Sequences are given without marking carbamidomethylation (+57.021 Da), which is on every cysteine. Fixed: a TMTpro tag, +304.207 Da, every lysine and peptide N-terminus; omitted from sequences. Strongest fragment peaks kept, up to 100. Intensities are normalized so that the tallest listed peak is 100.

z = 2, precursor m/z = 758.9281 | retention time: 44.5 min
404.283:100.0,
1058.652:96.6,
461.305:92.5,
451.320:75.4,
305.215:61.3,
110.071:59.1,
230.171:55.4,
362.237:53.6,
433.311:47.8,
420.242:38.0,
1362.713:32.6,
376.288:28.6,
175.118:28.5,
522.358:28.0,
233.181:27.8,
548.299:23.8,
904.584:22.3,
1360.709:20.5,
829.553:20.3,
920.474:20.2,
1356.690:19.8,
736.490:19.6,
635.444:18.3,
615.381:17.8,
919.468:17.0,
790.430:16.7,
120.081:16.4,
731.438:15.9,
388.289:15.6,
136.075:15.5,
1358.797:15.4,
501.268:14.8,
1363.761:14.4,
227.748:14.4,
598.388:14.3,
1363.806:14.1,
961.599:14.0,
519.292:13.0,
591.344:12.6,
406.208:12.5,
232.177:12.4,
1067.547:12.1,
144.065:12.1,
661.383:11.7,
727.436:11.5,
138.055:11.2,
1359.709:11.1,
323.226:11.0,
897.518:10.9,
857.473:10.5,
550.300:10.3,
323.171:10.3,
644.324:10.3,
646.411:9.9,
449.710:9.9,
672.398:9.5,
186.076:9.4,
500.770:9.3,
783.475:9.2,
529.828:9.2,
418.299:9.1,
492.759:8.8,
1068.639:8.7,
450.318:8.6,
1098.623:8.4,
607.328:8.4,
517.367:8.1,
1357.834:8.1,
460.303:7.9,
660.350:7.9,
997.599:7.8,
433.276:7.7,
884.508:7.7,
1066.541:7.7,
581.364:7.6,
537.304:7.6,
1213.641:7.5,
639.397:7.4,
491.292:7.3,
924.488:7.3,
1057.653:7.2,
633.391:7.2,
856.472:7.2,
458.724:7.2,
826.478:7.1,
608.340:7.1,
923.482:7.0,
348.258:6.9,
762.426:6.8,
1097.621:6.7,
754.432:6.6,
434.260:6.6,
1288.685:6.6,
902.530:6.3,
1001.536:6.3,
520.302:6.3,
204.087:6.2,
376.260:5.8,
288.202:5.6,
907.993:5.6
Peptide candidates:
- DQLEEFK (80%)
- DQIEEFK (20%)
Peak labels (top candidate):
- 120.081: immonium F
- 305.215: cleaved tag
- 420.242: b1
- 433.311: y1-18
- 451.320: y1
- 520.302: a2
- 548.299: b2
- 581.364: y2-17
- 598.388: y2
- 633.391: a3
- 661.383: b3
- 727.436: y3
- 790.430: b4
- 856.472: y4
- 919.468: b5
- 1066.541: b6
- 1097.621: y6
- 1098.623: y6 M+1

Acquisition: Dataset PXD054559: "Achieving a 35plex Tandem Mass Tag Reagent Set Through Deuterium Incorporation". Sample organism: Homo sapiens. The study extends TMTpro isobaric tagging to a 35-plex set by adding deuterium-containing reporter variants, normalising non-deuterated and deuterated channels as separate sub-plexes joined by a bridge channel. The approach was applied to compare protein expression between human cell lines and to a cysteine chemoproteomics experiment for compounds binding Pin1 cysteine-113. Recorded for this sample: material: cells. Digestion: trypsin. Peptides were fragmented with HCD.